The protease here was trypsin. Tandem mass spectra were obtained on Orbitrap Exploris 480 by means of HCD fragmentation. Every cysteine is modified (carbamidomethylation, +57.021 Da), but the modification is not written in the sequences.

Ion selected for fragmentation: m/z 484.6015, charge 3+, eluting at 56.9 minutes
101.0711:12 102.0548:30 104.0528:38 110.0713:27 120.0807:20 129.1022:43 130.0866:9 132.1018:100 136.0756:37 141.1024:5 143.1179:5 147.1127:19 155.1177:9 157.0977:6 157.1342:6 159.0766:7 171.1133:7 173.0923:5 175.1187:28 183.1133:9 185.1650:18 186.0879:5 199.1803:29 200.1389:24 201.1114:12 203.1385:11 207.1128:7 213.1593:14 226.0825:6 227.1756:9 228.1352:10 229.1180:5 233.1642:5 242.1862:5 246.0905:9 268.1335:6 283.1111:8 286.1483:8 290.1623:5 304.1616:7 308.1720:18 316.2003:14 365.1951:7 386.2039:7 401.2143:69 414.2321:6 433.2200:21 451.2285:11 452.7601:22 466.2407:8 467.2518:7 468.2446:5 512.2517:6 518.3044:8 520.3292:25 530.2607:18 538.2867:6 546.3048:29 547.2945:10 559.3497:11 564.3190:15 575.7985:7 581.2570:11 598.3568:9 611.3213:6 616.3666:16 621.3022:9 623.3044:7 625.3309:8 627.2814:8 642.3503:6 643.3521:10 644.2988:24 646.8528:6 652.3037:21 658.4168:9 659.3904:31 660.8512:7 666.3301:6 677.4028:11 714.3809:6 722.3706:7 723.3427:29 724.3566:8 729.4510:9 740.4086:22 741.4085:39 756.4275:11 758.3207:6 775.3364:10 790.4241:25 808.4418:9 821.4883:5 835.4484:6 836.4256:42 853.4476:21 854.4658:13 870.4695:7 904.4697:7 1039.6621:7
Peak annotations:
132.1018	y1
836.4256	b9
102.0548	imm. E
723.3427	b8
110.0713	imm. H
652.3037	b7
308.1720	b3
616.3666	y6
203.1385	y2
228.1352	internal-VGA
598.3568	y6-H2O
729.4510	y7
466.2407	b5
625.3309	b13^2+
660.8512	b14^2+
171.1133	b2
365.1951	b4
414.2321	internal-KEVG
290.1623	b3-H2O
143.1179	a2
Sequence: AVHGTN[Deamidated]AALKEVGAL, secure
PTMs: deamidation on N6
Formula: C63H106N18O21
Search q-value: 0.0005
Observed mass: 1450.783 Da